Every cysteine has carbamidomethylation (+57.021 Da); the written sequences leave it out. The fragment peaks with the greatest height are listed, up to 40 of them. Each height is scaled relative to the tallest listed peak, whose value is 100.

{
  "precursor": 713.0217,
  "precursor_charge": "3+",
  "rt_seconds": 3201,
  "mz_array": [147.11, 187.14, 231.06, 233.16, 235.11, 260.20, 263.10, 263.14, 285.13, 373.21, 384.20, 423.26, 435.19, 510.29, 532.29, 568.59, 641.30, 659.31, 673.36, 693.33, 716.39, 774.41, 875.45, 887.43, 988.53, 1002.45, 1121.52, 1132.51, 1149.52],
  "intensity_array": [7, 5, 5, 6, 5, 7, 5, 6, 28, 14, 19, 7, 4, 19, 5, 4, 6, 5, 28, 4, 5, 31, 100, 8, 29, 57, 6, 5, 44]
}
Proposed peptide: FHVSTSLDDFITTYSYLK
Assignment confidence: 99%
Molecular formula: C100H145N21O31
Precursor mass error: +0.8 ppm
Matched intensity: 87%
Bond coverage: 13 of 17
Order not shown by the fragments: F1-H2, S4-S6, L7-D8
Peak identities:
147.11 → y1
231.06 → internal DD
235.11 → internal DF-CO
260.20 → y2
263.10 → internal DF
285.13 → b2
384.20 → b3
423.26 → y3
510.29 → y4
641.30 → b6-H2O
659.31 → b6
673.36 → y5
774.41 → y6
875.45 → y7
887.43 → b8
988.53 → y8
1002.45 → b9
1121.52 → a10
1149.52 → b10

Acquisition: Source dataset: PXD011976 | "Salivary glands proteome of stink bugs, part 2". Species sampled: Nezara viridula. Experimental condition: material: salivary glands; sex and stage: mature female; extract: soluble protein extract, trypsin digest. Peptides were produced with trypsin as the protease. Measured on Q Exactive Plus.